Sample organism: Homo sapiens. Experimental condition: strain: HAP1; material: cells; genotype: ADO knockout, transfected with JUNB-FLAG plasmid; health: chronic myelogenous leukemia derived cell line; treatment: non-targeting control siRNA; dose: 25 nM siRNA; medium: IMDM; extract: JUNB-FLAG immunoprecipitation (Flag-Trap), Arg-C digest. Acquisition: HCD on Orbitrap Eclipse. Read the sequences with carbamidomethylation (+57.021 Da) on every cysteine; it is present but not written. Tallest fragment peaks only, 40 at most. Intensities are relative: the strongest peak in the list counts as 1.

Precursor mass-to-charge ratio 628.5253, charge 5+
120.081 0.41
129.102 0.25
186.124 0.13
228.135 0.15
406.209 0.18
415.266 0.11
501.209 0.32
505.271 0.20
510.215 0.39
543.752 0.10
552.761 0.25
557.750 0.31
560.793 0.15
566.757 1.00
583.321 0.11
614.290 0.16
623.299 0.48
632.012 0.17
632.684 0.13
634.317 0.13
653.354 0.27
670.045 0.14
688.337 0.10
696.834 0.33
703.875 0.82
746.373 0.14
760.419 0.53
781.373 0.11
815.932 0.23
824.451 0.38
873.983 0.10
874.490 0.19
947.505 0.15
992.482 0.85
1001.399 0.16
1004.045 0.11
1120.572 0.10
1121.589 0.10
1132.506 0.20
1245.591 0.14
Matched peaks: 120.081 -> imm(F), 186.124 -> GK internal, 228.135 -> NL internal, 406.209 -> y4, 415.266 -> TGKK internal, 501.209 -> b9-H2O²⁺, 505.271 -> y5, 510.215 -> b9²⁺, 557.750 -> b10-H2O²⁺, 560.793 -> y10²⁺, 566.757 -> b10²⁺, 614.290 -> b11-H2O²⁺, 623.299 -> b11²⁺, 632.012 -> y17³⁺, 634.317 -> y6, 653.354 -> y12²⁺, 696.834 -> b12²⁺, 703.875 -> y13²⁺, 746.373 -> b13²⁺, 760.419 -> y14²⁺, 815.932 -> y15-NH3²⁺, 824.451 -> y15²⁺, 873.983 -> y16²⁺, 874.490 -> y16²⁺ isotope, 992.482 -> y9, 1120.572 -> y10, 1132.506 -> b10, 1245.591 -> b11
Top hit: EHLGHESDNLLFVQITGKKPNFEVGSSR
Estimated confidence: 99%
Formula: C138H216N40O44; Calculated mass: 3137.5894 Da; Error: +0.2 ppm; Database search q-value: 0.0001; Taxon: Homo sapiens; Observed mass: 3137.590 Da; Order not shown by the fragments: E1-N9, G17-K18, P20-F22, G25-R28